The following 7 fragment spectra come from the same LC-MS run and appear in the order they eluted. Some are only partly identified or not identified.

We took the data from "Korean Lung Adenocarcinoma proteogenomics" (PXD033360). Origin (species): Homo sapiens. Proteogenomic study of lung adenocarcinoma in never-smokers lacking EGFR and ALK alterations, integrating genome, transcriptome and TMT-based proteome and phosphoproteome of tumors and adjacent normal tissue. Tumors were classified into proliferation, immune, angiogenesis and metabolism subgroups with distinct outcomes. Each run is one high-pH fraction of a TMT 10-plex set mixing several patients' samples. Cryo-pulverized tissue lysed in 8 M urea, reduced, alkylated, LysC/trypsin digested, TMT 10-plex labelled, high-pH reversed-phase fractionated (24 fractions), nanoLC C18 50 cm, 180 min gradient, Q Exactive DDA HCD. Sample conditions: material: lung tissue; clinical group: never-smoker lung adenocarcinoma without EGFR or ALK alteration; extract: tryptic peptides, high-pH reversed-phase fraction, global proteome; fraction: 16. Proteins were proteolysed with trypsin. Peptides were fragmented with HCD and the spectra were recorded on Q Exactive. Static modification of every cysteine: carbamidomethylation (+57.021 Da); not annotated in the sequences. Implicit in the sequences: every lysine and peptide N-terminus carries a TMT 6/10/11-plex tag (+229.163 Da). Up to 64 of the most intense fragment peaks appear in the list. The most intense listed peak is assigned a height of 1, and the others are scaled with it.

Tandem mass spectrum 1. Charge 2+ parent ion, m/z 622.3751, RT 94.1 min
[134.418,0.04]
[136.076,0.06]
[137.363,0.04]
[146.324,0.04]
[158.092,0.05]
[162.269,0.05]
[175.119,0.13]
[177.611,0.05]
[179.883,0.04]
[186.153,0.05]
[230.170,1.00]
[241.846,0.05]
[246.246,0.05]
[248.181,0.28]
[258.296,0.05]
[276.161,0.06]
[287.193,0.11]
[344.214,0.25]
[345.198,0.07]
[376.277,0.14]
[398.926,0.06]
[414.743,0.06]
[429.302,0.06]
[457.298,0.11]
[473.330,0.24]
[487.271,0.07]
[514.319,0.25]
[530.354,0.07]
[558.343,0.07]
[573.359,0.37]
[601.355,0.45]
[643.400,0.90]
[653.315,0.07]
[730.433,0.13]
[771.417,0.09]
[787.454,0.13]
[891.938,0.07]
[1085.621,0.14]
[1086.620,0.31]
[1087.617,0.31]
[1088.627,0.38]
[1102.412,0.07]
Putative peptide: GGLGSP[+15.9949]GPK - 90%
Calculated monoisotopic mass: 1242.7338 Da; Intensity explained: 61%; Taxon: Homo sapiens
Peak annotations:
| m/z | ion |
|---|---|
| 230.170 | tag ion |
| 287.193 | b1 |
| 344.214 | b2 |
| 376.277 | y1 |
| 429.302 | a3 |
| 457.298 | b3 |
| 473.330 | y2 |
| 514.319 | b4 |
| 530.354 | y3 |
| 573.359 | a5 |
| 601.355 | b5 |
| 643.400 | y4 |
| 730.433 | y5 |
| 771.417 | b7 |
| 787.454 | y6 |

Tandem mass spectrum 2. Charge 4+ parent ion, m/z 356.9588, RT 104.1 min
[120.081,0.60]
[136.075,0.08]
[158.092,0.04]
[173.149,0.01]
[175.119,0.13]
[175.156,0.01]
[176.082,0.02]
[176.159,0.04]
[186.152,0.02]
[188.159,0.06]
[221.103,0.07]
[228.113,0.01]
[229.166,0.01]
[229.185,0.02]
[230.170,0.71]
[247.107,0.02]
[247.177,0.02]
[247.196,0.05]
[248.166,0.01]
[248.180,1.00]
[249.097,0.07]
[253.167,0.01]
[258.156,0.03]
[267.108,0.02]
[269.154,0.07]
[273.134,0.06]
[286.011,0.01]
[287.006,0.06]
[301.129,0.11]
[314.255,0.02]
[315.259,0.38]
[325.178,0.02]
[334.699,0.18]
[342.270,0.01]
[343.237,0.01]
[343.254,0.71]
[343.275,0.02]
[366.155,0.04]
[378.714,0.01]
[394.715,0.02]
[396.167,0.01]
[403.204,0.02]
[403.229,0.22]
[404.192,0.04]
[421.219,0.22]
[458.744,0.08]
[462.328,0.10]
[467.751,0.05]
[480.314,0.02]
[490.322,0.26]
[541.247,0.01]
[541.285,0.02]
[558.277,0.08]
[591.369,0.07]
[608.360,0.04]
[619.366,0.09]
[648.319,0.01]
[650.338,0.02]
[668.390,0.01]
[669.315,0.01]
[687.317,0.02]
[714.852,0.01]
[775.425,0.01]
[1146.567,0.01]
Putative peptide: unknown

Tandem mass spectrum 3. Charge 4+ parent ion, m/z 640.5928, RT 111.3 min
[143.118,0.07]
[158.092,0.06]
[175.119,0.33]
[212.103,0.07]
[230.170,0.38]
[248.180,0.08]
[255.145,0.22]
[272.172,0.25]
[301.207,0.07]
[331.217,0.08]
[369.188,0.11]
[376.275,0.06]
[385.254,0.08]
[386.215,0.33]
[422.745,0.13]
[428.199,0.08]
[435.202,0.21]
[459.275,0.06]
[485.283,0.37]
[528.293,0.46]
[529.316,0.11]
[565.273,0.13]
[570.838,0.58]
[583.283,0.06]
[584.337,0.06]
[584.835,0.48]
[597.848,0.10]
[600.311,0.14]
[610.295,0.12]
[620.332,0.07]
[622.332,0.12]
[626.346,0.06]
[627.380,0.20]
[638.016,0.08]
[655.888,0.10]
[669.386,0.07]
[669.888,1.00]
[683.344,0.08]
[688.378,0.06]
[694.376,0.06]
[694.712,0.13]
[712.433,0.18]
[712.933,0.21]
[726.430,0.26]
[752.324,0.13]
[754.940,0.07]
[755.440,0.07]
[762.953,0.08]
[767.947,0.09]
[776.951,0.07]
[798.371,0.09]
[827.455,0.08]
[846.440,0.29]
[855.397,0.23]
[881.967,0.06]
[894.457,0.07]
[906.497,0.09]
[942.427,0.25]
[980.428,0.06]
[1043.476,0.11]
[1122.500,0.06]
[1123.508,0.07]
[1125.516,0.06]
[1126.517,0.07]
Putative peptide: TQTQRPNLIGLTSGDM[+15.9949]DVNPR as its M+1 isotope - 90%
Calculated monoisotopic mass: 2557.3121 Da; Intensity explained: 59%; Taxon: Homo sapiens
Peak annotations:
| m/z | ion |
|---|---|
| 158.092 | y1-17 |
| 175.119 | y1 |
| 212.103 | internal PN |
| 230.170 | tag ion |
| 255.145 | y2-17 |
| 272.172 | y2 |
| 331.217 | b1 |
| 369.188 | y3-17 |
| 386.215 | y3 |
| 422.745 | b5^2+ |
| 459.275 | b2 |
| 485.283 | y4 |
| 528.293 | b7^2+ |
| 583.283 | y5-17 |
| 584.835 | b8^2+ |
| 600.311 | y5 |
| 669.888 | b10^2+ |
| 683.344 | y6-64 |
| 688.378 | b4 |
| 726.430 | b11^2+ |
| 767.947 | b12-18^2+ |
| 776.951 | b12^2+ |
| 798.371 | y7-64 |
| 827.455 | b5-17 |
| 855.397 | y8-64 |
| 906.497 | b15^2+ |
| 942.427 | y9-64 |
| 1043.476 | y10-64 |

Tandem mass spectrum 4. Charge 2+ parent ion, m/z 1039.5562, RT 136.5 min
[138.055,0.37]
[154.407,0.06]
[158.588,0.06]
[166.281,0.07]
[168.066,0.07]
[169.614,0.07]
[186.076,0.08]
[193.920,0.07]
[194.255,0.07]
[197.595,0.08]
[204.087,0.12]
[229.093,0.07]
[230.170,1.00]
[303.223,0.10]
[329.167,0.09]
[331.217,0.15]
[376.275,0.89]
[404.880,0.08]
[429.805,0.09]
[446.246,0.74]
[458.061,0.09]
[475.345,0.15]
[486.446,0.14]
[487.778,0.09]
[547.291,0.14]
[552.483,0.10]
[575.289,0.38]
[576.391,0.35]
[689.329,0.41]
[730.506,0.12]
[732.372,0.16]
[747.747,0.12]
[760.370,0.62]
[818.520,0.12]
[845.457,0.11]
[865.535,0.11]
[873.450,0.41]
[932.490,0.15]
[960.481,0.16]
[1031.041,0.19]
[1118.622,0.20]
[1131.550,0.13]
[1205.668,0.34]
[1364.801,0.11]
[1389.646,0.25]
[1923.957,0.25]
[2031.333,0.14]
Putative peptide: TDENALSGNEELTVK - 99%
Calculated monoisotopic mass: 2077.0945 Da; Intensity explained: 72%; Taxon: Homo sapiens; Peptide ends: one end was not made by the enzyme
Peak annotations:
| m/z | ion |
|---|---|
| 230.170 | tag ion |
| 303.223 | a1 |
| 331.217 | b1 |
| 376.275 | y1 |
| 446.246 | b2 |
| 475.345 | y2 |
| 547.291 | a3 |
| 575.289 | b3 |
| 576.391 | y3 |
| 689.329 | b4 |
| 732.372 | a5 |
| 760.370 | b5 |
| 818.520 | y5 |
| 845.457 | a6 |
| 873.450 | b6 |
| 932.490 | a7 |
| 960.481 | b7 |
| 1031.041 | precursor-17^2+ |
| 1118.622 | y8 |
| 1131.550 | b9 |
| 1205.668 | y9 |
| 1389.646 | b11 |

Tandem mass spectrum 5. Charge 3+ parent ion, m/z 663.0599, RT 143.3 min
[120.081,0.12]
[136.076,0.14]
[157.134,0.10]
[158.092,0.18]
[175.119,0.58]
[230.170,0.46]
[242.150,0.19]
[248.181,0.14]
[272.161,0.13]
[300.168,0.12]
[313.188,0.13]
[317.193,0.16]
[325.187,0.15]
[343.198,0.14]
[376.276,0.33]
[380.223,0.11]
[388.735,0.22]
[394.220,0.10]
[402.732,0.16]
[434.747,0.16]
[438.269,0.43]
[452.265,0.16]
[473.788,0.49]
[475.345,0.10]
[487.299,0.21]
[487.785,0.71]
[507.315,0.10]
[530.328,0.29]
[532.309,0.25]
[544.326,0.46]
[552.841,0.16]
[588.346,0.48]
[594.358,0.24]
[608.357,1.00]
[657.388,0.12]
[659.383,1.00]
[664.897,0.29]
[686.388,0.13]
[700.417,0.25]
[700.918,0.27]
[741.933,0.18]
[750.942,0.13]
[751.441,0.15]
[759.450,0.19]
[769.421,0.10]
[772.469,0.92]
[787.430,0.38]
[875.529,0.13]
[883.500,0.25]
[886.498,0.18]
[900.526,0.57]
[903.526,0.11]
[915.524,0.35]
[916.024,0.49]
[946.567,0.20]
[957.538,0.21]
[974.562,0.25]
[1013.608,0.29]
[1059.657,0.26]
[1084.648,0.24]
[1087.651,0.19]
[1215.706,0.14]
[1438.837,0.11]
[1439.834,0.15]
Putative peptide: RWSQLLANS[+27.9949]AARK - 85%; alternatively anything else - 15%
Calculated monoisotopic mass: 1986.1529 Da; Intensity explained: 39%; Taxon: Homo sapiens
Peak annotations:
| m/z | ion |
|---|---|
| 230.170 | tag ion |
| 376.276 | y1 |
| 394.220 | b4^2+ |
| 452.265 | y6^2+ |
| 487.785 | y7^2+ |
| 507.315 | b6^2+ |
| 544.326 | y8^2+ |
| 657.388 | precursor-17^3+ |
| 659.383 | b3 |
| 664.897 | y10^2+ |
| 759.450 | a4 |
| 769.421 | b4-18 |
| 787.430 | b4 |
| 883.500 | b5-17 |
| 886.498 | y6-17 |
| 900.526 | b5 |
| 903.526 | y6 |
| 957.538 | y7-17 |
| 974.562 | y7 |
| 1013.608 | b6 |
| 1084.648 | b7 |
| 1087.651 | y8 |

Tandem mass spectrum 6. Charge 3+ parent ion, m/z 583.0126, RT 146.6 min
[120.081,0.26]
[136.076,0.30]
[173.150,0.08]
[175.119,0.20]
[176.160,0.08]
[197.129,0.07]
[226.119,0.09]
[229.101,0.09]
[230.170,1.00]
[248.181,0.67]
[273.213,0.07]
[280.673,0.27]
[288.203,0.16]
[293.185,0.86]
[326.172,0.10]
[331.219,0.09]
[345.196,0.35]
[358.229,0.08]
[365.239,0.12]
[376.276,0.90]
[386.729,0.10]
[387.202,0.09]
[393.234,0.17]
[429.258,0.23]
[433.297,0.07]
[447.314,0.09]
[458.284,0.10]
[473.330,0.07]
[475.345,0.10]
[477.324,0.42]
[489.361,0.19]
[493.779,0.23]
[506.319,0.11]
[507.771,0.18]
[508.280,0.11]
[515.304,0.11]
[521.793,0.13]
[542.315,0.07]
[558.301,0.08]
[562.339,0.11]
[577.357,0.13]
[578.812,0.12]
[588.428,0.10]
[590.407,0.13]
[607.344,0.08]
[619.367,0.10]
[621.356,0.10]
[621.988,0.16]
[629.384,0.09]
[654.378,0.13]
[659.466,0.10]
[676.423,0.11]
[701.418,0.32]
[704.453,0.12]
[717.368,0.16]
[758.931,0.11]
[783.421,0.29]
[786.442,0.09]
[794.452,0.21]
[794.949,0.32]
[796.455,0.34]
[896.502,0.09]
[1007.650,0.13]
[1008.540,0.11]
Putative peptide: DLGREIENLTK as its M+1 isotope - 99%
Calculated monoisotopic mass: 1745.0089 Da; Intensity explained: 35%; Taxon: Homo sapiens
Peak annotations:
| m/z | ion |
|---|---|
| 230.170 | tag ion |
| 345.196 | b1 |
| 376.276 | y1 |
| 458.284 | b2 |
| 477.324 | y2 |
| 515.304 | b3 |
| 521.793 | b7^2+ |
| 578.812 | b8^2+ |
| 590.407 | y3 |
| 654.378 | b4-17 |
| 701.418 | y10^2+ |
| 704.453 | y4 |
| 783.421 | b5-17 |
| 896.502 | b6-17 |

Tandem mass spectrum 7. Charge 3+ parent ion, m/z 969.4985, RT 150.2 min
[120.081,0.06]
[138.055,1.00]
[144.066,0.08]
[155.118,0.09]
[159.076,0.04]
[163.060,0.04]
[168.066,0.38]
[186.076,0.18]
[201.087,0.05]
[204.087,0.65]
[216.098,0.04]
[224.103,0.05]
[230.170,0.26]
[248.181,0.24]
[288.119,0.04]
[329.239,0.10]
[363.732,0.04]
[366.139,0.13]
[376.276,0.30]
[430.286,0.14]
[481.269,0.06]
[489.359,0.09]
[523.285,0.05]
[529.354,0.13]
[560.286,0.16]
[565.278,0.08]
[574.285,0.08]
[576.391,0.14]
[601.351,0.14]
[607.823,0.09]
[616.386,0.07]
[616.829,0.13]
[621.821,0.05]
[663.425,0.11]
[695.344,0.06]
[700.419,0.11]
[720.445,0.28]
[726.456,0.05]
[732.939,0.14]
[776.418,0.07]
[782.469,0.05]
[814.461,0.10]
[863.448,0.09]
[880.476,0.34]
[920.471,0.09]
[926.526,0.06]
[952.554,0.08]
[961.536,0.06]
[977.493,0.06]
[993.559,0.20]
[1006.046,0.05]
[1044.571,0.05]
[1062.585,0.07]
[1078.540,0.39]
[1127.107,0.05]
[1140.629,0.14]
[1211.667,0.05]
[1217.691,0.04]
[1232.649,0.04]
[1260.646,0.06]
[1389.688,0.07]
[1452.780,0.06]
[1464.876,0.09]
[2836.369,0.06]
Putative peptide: VTVSCSGGM[+15.9949]SLEGPSAFLCGSSLK as its M+1 isotope - 90%
Calculated monoisotopic mass: 2904.4437 Da; Intensity explained: 35%; Taxon: Homo sapiens
Peak annotations:
| m/z | ion |
|---|---|
| 120.081 | imm F |
| 230.170 | tag ion |
| 329.239 | b1 |
| 376.276 | y1 |
| 430.286 | b2 |
| 489.359 | y2 |
| 529.354 | b3 |
| 576.391 | y3 |
| 616.386 | b4 |
| 663.425 | y4 |
| 720.445 | y5 |
| 776.418 | b5 |
| 863.448 | b6 |
| 880.476 | y6 |
| 920.471 | b7 |
| 977.493 | b8 |
| 993.559 | y7 |
| 1140.629 | y8 |
| 1211.667 | y9 |
| 1260.646 | b11-64 |
| 1389.688 | b12-64 |
| 1452.780 | y12 |